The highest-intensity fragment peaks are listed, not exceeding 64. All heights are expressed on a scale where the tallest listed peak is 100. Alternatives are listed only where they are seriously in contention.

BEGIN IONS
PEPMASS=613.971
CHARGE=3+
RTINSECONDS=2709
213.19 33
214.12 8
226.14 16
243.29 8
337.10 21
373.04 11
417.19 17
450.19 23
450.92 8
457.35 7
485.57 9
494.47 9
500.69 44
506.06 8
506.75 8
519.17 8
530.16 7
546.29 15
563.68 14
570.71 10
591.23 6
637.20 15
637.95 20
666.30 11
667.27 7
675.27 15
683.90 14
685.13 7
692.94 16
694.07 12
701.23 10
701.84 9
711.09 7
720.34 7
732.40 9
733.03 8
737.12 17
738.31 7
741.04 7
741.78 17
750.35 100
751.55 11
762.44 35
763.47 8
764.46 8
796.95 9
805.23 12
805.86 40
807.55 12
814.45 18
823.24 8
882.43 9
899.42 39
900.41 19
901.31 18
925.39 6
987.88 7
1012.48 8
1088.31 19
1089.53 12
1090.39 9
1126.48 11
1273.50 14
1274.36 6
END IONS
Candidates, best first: {"VIEPQFNLHSEEANGR": 0.99}
Formula: C79H122N24O27
Monoisotopic mass: 1838.8911 Da
Intensity explained: 54%
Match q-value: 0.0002
Observed mass: 1838.891 Da
Specificity: one end was not made by the enzyme
Interpreted peaks: {"y13++": 750.35, "y13+++": 500.69, "y14-H2O++ or y14-NH3++": 805.86, "y8": 899.42, "y7": 762.44, "b2": 213.19, "y8++": 450.19, "y8 isotope": 900.41, "y14++": 814.45, "y4": 417.19, "y6": 675.27, "y5": 546.29, "y11++": 637.20, "y10++": 563.68, "y11": 1273.50, "y10": 1126.48, "y12++": 701.23, "y8-NH3": 882.43, "y9++": 506.75, "y7 isotope": 763.47, "y9": 1012.48, "y13-H2O++": 741.04, "y11 isotope": 1274.36}

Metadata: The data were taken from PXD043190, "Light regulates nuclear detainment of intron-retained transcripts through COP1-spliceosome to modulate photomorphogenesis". The sample under study is from Arabidopsis thaliana. Conditions of this sample: genotype: DCS6 overexpression (YFP tag); treatment: immunoprecipitation bait DCS6 (YFP tag). Digested with trypsin. Fragment spectra were generated by HCD and measured on Orbitrap Fusion. Fragments were measured at unit resolution, so match them within 0.5 m/z.